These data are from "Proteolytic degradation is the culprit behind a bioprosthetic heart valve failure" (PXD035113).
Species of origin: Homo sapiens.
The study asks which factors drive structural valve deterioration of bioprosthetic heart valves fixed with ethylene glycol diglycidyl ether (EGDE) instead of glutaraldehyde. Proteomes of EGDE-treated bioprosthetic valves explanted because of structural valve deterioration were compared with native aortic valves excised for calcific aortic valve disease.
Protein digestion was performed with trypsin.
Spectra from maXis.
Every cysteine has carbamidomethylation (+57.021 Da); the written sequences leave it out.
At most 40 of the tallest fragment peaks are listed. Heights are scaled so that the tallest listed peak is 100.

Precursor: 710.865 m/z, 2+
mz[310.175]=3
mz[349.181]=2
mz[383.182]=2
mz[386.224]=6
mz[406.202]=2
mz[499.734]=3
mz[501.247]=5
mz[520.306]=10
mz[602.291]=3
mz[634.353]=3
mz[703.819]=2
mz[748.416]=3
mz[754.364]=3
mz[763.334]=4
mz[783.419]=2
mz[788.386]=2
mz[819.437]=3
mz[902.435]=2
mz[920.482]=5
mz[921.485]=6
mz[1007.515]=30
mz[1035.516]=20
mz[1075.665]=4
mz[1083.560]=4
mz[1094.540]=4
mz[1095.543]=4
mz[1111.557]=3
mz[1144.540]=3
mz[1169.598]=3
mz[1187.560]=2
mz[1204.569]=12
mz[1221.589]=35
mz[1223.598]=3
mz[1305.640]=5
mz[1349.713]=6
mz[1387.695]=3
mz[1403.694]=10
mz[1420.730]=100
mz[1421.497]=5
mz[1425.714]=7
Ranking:
#1 AKWDTANNPLYK: confident
Formula: C65H97N17O19
Calculated monoisotopic mass: 1419.7147 Da
Share of listed intensity explained: 38%
Bonds covered: 8 of 11
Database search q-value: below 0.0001
Precursor neutral mass: 1419.715 Da
Residues the ladder does not order: A1-K2, A6-N7, Y11-K12
Peak labels: 1221.59 -> y10, 1035.52 -> y9, 1204.57 -> y10-NH3, 520.31 -> y4, 386.22 -> b3, 921.49 -> y8 isotope, 501.25 -> b4, 920.48 -> y8, 1095.54 -> b10-NH3 isotope, 1094.54 -> b10-NH3, 1083.56 -> a10, 819.44 -> y7, 310.18 -> y2, 1111.56 -> b10, 634.35 -> y5, 602.29 -> b5, 499.73 -> b9++